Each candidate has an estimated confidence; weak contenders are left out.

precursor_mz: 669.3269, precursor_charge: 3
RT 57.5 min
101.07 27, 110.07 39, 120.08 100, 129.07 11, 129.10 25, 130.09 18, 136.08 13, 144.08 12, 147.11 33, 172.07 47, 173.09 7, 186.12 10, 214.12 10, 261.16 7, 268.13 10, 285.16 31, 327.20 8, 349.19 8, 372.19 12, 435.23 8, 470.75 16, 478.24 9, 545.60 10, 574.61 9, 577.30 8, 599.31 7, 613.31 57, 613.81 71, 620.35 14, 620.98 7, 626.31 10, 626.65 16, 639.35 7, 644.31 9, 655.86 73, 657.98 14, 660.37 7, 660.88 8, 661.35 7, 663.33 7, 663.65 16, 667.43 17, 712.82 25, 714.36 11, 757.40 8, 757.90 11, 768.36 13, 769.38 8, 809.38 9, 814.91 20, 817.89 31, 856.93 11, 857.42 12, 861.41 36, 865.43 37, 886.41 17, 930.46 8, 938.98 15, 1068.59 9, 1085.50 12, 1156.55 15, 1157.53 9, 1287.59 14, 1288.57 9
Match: NGLSPLHMAAQGDHVECVK (confidence 99%)
Calculated monoisotopic mass: 2004.9510 Da
Precursor mass error: +3.9 ppm
Explained intensity: 42%
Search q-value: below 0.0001
Precursor neutral mass: 2004.959 Da
Order taken from the database: N1-G2, A10-Q11, G12-D13, C17-V18
Matched peaks:
y1+: 147.11
y3+: 349.19
y4+: 478.24
y5+: 577.30
y6+: 714.36
y8+: 886.41
y10+: 1085.50
y11+: 1156.55
y12+: 1287.59
y12++: 644.31
y13++: 712.82
y14++: 769.38
y15++: 817.89
y16++: 861.41
y16+++: 574.61
b2+: 172.07
b3+: 285.16
b4+: 372.19
y1-H2O+: 129.10
y1-NH3+: 130.09
y15-NH3++: 809.38
b3-NH3+: 268.13
a2+: 144.08
p-NH3+++: 663.65
internal SPLH: 435.23
immonium Q: 101.07
immonium H: 110.07

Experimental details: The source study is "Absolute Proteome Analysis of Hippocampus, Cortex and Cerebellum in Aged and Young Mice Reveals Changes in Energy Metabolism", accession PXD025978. Sample from Mus musculus. Recorded for this sample: strain: C57BL/10J; extract: SDS lysate, MED FASP LysC and trypsin digest. The enzyme used for digestion was trypsin. Instrument and fragmentation method: Q Exactive HF, HCD.